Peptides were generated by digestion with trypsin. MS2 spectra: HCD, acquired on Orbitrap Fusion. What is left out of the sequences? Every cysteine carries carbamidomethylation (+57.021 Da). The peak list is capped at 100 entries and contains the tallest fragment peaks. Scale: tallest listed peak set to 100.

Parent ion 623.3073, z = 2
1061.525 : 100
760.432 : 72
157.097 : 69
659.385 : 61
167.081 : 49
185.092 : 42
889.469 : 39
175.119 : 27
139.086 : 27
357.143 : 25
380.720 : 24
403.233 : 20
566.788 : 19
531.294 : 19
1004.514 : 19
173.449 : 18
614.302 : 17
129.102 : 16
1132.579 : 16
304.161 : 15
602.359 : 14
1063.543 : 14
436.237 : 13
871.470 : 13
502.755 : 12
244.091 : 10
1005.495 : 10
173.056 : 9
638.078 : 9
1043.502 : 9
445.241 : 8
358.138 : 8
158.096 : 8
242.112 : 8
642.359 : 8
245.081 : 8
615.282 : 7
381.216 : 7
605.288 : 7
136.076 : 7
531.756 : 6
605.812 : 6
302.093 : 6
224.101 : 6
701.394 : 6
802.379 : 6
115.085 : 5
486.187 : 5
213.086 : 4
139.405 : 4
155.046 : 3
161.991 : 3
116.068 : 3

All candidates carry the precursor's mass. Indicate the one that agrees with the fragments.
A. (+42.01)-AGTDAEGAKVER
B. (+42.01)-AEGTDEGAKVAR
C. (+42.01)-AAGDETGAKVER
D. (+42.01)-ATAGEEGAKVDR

Choice C, (+42.01)-AAGDETGAKVER. Matches (b and y ions) = 7 for A, 3 for B, 18 for C and 3 for D.

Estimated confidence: highly likely, 90%
What each peak is:
175.119,y1
304.161,y2
403.233,y3
602.359,y5
659.385,y6
760.432,y7
380.720,y7(2+)
889.469,y8
445.241,y8(2+)
1004.514,y9
502.755,y9(2+)
1061.525,y10
1132.579,y11
566.788,y11(2+)
185.092,b2
242.112,b3
357.143,b4
486.187,b5
642.359,y6-NH3
871.470,y8-H2O
436.237,y8-H2O(2+)
1043.502,y10-H2O
167.081,b2-H2O
224.101,b3-H2O
157.097,a2
614.302,prec-H2O(2+)
173.056,internal GD